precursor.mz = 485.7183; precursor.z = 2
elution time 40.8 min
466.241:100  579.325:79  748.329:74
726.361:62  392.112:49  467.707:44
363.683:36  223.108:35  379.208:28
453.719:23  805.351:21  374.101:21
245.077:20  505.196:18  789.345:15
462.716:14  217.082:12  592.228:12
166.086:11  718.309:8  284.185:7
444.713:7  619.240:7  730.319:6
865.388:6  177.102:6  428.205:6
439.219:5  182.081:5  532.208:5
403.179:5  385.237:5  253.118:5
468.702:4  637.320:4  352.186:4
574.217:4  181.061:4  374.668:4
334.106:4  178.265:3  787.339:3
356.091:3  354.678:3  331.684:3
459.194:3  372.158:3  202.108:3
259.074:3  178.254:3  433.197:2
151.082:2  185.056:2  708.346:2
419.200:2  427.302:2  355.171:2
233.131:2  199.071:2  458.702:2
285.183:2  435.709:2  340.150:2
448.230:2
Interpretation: DEM[Oxidation]LSRGF
How sure: near certain
Modified residues: oxidation on M3
Chemical formula: C40H63N11O15S
Monoisotopic mass: 969.4226 Da
Precursor mass error: -0.6 ppm
Matched intensity: 76%
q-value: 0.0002
Order not shown by the fragments: none
Marked peaks:
166.086,y1
217.082,a2
223.108,y2
245.077,b2
331.684,y6-CH4SO++
354.678,y6-H2O++
355.171,y6-NH3++
363.683,y6++
374.101,b3-H2O
374.668,b6++
379.208,y3
392.112,b3
403.179,b7++
419.200,y7-H2O++
428.205,y7++
448.230,y4-H2O
453.719,precursor-CH4SO++
466.241,y4
505.196,b4
574.217,b5-H2O
579.325,y5
592.228,b5
708.346,y6-H2O
726.361,y6
730.319,b6-H2O
748.329,b6
787.339,b7-H2O
805.351,b7

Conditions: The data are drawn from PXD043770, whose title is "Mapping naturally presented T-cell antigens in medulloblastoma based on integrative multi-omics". The sample under study is from Homo sapiens. Recorded for this sample: material: brain tumor tissue; clinical group: medulloblastoma; extract: HLA class I immunoprecipitation (W6/32). Digestion: none; peptides measured without protease treatment. Spectra were acquired by CID fragmentation; the instrument was Orbitrap Fusion Lumos.